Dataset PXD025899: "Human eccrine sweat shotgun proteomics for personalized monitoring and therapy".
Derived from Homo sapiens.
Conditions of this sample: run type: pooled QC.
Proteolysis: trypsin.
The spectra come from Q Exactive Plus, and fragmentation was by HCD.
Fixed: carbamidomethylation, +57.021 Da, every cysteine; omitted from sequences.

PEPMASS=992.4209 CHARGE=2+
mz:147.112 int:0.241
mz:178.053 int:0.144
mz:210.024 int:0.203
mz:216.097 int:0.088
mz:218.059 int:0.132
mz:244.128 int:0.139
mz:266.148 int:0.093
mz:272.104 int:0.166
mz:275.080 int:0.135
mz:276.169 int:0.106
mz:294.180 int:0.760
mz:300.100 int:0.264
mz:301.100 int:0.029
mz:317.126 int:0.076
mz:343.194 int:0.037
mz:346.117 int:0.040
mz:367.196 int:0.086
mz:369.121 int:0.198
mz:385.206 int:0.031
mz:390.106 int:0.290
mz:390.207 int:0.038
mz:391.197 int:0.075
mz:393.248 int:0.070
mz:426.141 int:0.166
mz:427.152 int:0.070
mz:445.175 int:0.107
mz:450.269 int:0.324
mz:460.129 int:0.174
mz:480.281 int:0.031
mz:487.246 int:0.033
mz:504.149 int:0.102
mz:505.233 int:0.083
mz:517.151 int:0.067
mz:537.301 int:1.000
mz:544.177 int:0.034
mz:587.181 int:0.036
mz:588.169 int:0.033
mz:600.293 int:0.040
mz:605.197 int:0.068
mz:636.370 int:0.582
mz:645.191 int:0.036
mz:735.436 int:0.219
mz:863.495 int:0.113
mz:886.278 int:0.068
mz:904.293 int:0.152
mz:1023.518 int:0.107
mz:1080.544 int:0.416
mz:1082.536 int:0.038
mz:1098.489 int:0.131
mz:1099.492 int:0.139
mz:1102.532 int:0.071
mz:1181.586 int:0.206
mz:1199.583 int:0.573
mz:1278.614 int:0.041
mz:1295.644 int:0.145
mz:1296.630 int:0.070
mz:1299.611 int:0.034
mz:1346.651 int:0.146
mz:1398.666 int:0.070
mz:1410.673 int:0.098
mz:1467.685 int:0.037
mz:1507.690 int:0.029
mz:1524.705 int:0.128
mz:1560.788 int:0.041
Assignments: none made
Top candidate: none found
Precursor neutral mass: 1982.827 Da